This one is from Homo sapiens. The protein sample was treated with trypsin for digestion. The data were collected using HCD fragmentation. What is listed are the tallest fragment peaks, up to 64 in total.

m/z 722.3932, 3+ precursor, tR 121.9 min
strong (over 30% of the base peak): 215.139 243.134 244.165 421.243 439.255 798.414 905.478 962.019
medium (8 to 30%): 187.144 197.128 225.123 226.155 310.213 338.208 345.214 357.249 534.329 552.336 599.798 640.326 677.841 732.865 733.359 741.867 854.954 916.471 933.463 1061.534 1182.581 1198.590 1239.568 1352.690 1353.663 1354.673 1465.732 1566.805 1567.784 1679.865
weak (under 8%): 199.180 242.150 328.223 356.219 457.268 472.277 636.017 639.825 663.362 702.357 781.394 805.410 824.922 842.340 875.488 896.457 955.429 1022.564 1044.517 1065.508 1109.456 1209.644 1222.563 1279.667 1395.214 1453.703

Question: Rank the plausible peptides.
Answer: EILTLLQGVHQGAGFQ(deam)DIPK, probability 0.99

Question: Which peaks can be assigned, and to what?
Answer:
- 244.165: y2
- 357.249: y3
- 472.277: y4
- 805.410: y7
- 933.463: y9
- 1061.534: y10
- 1198.590: y11
- 599.798: y11++
- 1354.673: y13
- 677.841: y13++
- 741.867: y14++
- 798.414: y15++
- 854.954: y16++
- 905.478: y17++
- 962.019: y18++
- 243.134: b2
- 356.219: b3
- 457.268: b4
- 226.155: y2-H2O
- 640.326: y12-H2O++
- 732.865: y14-H2O++
- 733.359: y14-NH3++
- 225.123: b2-H2O
- 338.208: b3-H2O
- 439.255: b4-H2O
- 552.336: b5-H2O
- 896.457: b17-NH3++
- 215.139: a2
- 328.223: a3
- 242.150: int LQ

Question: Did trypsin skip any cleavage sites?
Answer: The peptide contains none.

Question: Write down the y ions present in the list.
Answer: y2, y3, y4, y7, y9, y10, y11, y13, y14, y15, y16, y17 and y18.